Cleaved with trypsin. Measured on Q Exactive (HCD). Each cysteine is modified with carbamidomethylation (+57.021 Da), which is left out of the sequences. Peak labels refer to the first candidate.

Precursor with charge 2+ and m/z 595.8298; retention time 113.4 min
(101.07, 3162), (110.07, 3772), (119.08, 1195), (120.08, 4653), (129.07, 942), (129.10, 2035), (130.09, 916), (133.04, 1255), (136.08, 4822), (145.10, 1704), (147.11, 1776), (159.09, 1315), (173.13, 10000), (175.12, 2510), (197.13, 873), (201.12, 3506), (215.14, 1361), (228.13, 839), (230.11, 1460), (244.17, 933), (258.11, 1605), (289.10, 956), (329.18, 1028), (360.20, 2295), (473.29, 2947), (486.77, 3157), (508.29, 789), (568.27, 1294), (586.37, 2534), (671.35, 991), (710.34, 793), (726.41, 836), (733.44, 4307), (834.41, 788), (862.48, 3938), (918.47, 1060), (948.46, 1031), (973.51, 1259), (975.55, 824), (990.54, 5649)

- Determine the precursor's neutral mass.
  1189.645 Da = 2 × (m/z − 1.00728).

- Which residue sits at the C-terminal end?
  That is arginine (R).

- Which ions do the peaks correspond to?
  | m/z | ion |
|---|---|
| 175.12 | y1 +R |
| 360.20 | y3 +AN |
| 473.29 | y4 +L |
| 586.37 | y5 +L |
| 733.44 | y6 +F |
| 862.48 | y7 +E |
| 990.54 | y8 +Q |
| 201.12 | b2 +TV |
| 329.18 | b3 +Q |
| 973.51 | y8-NH3 |
| 486.77 | y8-H2O(2+) |
| 173.13 | a2 |
| 228.13 | int(VQ) |
| 230.11 | int(QE-CO) |
| 258.11 | int(QE) |
| 101.07 | imm(Q) |
| 120.08 | imm(F) |

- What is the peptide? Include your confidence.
  TVQEFLLANR 99%

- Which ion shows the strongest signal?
  m/z 173.13 is assigned as a2, that is, the first 2 residues (TV), charge 1+, minus CO.

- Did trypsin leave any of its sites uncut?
  Zero missed sites.

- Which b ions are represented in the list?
  b2 and b3.